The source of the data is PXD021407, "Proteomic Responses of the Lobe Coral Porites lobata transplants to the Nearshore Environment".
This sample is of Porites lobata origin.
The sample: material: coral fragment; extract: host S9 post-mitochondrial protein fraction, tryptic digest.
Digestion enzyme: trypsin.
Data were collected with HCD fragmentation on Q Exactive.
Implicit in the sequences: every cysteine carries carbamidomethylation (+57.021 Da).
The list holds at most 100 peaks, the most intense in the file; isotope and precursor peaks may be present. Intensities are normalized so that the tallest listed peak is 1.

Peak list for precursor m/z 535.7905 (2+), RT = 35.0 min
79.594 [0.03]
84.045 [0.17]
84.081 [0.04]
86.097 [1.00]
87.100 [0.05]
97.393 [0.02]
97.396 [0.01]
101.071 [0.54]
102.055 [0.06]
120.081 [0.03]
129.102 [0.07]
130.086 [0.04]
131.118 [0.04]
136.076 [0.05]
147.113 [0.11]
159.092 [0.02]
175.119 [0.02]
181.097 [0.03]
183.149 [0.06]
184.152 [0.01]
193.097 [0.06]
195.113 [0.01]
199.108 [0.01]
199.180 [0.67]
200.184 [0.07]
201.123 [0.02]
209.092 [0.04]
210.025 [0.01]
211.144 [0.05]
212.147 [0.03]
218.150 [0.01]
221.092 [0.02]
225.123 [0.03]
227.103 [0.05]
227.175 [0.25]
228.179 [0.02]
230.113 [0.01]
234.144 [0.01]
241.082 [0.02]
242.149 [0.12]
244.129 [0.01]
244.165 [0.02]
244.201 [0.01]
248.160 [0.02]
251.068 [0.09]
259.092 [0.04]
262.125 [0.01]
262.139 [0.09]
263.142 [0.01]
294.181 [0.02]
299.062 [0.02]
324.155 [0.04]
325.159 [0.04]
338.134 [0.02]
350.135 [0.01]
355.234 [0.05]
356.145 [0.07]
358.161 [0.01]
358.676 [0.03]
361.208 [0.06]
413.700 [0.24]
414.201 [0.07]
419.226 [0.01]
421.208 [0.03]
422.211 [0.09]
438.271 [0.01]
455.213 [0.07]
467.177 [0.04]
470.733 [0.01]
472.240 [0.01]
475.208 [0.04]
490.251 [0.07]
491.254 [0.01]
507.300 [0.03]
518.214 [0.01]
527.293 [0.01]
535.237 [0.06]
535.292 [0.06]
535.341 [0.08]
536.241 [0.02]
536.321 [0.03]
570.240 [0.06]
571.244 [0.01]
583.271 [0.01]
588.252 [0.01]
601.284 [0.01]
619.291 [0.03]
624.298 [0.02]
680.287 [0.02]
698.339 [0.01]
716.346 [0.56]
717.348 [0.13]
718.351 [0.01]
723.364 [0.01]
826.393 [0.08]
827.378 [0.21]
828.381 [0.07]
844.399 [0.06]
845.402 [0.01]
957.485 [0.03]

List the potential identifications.
1) ILQPEEVDK | 99%

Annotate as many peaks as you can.
immonium E-H2O (84.05), immonium K-NH3 (84.08), immonium L/I (86.10), immonium L/I isotope (87.10), immonium Q (101.07), immonium E (102.06), y1-H2O+ (129.10), y1-NH3+ (130.09), y1+ (147.11), PE-CO internal (199.11), a2+ (199.18), a2+ isotope (200.18), PE-H2O internal (209.09), PE internal (227.10), b2+ (227.18), b2+ isotope (228.18), EE-H2O internal (241.08), LQ internal (242.15), y2-H2O+ (244.13), EE internal (259.09), y2+ (262.14), y2+ isotope (263.14), PEE-H2O internal (338.13), b3+ (355.23), PEE internal (356.15), EEV internal (358.16), y6++ (358.68), y3+ (361.21), y7-H2O++ (413.70), y7-H2O++ isotope (414.20), PEEV internal (455.21), y8-NH3++ (470.73), y4-H2O+ (472.24), y4+ (490.25), y4+ isotope (491.25), PEEVD internal (570.24), PEEVD internal isotope (571.24), y5-H2O+ (601.28), y5+ (619.29), y6-H2O+ (698.34), y6+ (716.35), y6+ isotope (717.35), y6+ 2nd isotope (718.35), y7-H2O+ (826.39), y7-NH3+ (827.38), y7-NH3+ isotope (828.38), y7+ (844.40), y7+ isotope (845.40), y8+ (957.49)

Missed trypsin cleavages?
Missed cleavages: none.

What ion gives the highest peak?
m/z 86.097 is due to immonium L/I, that is, the immonium ion of leucine or isoleucine.